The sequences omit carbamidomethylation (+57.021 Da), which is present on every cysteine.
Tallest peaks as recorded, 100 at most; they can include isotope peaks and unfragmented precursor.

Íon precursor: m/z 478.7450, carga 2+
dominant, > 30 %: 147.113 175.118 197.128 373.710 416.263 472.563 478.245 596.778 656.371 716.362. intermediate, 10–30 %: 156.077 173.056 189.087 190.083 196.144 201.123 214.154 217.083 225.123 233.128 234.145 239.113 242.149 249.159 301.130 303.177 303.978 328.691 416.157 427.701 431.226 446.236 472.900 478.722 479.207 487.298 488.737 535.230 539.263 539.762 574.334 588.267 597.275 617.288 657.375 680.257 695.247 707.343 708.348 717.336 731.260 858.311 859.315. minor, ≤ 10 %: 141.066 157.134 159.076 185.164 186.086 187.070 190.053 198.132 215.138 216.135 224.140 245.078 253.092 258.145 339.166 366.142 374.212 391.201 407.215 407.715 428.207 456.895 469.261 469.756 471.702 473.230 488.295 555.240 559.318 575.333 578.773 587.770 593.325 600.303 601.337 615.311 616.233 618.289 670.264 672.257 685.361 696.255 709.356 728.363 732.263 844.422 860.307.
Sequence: DGQPLSSPR
Confidence: fairly confident
Modifications: none; Formula: C39H65N13O15; Precursor error: +3.3 ppm; Explained intensity: 14%; Bond coverage: 5 of 8; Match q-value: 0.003; Source protein: Papilin (PAPLN, A0AAA9RVQ1); Measured neutral mass: 955.475 Da
Annotation:
m/z 656.371: y6
m/z 175.118: y1
m/z 657.375: y6 isotope
m/z 328.691: y6²⁺
m/z 446.236: y4
m/z 173.056: b2
m/z 559.318: y5
Likely interfering peptide: YHDEADQSALQR (3+, m/z 478.22): b2 301.130, y2 303.177, b3 416.157, y3 416.263, y4 487.298, b5 616.233, b6 731.260, b7 859.315

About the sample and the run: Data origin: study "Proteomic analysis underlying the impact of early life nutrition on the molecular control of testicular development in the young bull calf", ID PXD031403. Species of origin: Bos taurus. Sample conditions: material: testes parenchyma. Cleaved with trypsin. The instrument in this experiment was Q Exactive; ions were fragmented by HCD.